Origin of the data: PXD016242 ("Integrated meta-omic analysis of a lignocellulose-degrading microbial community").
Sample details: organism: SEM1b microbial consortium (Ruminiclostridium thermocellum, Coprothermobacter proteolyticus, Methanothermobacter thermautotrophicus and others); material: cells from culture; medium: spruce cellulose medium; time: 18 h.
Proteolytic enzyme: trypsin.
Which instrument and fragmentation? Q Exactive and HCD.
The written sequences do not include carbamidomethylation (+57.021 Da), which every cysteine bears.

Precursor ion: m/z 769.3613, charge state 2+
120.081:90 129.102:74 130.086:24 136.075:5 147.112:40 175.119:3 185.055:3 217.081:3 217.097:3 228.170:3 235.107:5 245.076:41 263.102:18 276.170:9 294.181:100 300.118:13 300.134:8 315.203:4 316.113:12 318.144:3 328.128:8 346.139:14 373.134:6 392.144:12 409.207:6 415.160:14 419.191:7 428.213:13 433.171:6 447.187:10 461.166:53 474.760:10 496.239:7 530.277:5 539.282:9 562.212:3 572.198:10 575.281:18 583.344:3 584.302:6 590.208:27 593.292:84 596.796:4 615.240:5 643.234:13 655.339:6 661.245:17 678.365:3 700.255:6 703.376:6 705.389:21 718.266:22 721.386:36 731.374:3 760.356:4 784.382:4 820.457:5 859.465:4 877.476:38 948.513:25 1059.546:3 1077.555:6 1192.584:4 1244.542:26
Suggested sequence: [Gln->pyro-Glu]-QSFDEAGVKPSDFK
Reliability: firm
Molecular formula: C69H100N16O24
Backbone bonds with an ion: 11 of 13
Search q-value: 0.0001
Observed mass: 1536.708 Da
Fragment matches: 120.081 [Imm-F], 129.102 [y1-H2O], 130.086 [y1-NH3], 147.112 [y1], 217.081 [internal-DE-CO], 217.097 [internal-SF-H2O], 228.170 [internal-VK], 235.107 [internal-SF], 245.076 [internal-DE], 263.102 [internal-FD], 276.170 [y2-H2O], 294.181 [y2], 300.118 [internal-PSD], 316.113 [internal-DEA], 318.144 [a3], 328.128 [b3-H2O], 346.139 [b3], 373.134 [internal-DEAG], 392.144 [internal-FDE], 409.207 [y3], 428.213 [internal-KPSD], 433.171 [a4], 447.187 [internal-PSDF], 461.166 [b4], 474.760 [y9++], 496.239 [y4], 530.277 [y10-H2O++], 539.282 [y10++], 562.212 [a5], 572.198 [b5-H2O], 575.281 [y5-H2O], 590.208 [b5], 593.292 [y5], 596.796 [y11++], 643.234 [b6-H2O], 661.245 [b6], 700.255 [b7-H2O], 703.376 [y6-H2O], 718.266 [b7], 721.386 [y6], 760.356 [prec-H2O++], 820.457 [y7], 859.465 [y8-H2O], 877.476 [y8], 948.513 [y9], 1059.546 [y10-H2O], 1077.555 [y10], 1192.584 [y11], 1244.542 [b12]